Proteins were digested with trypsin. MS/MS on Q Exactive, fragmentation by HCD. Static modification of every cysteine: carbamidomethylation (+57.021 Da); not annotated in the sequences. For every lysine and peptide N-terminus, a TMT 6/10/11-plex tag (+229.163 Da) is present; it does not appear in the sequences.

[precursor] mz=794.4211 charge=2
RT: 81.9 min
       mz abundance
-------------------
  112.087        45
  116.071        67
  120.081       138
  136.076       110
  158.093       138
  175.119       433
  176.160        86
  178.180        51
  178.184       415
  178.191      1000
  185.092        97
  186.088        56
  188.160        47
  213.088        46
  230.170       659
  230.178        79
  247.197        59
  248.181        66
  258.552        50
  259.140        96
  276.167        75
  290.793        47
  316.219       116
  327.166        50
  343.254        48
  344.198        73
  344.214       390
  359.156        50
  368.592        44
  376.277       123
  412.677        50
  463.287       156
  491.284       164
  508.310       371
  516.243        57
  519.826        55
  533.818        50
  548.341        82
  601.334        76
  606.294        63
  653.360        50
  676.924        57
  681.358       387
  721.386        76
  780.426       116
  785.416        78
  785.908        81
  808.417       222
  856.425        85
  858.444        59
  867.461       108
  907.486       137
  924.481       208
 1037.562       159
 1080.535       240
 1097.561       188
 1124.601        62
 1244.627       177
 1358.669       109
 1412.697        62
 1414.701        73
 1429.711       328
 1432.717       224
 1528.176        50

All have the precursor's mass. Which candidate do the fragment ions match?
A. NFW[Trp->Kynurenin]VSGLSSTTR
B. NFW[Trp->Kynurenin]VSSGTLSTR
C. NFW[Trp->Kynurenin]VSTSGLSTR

Answer: A
Totals of matched b and y ions: 15 for A, 12 for B and 12 for C.

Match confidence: high
Marked peaks:
112.087  immonium R-NH3
120.081  immonium F
158.093  y1-NH3
175.119  y1
230.170  tag ion
259.140  y2-NH3
276.167  y2
316.219  a1
344.214  b1
463.287  a2
491.284  b2
653.360  a3
681.358  b3
721.386  y7
780.426  b4
785.416  p-H2O++
785.908  p-NH3++
808.417  y8
867.461  b5
907.486  y9
924.481  b6
1037.562  b7
1080.535  y10-NH3
1097.561  y10
1124.601  b8
1244.627  y11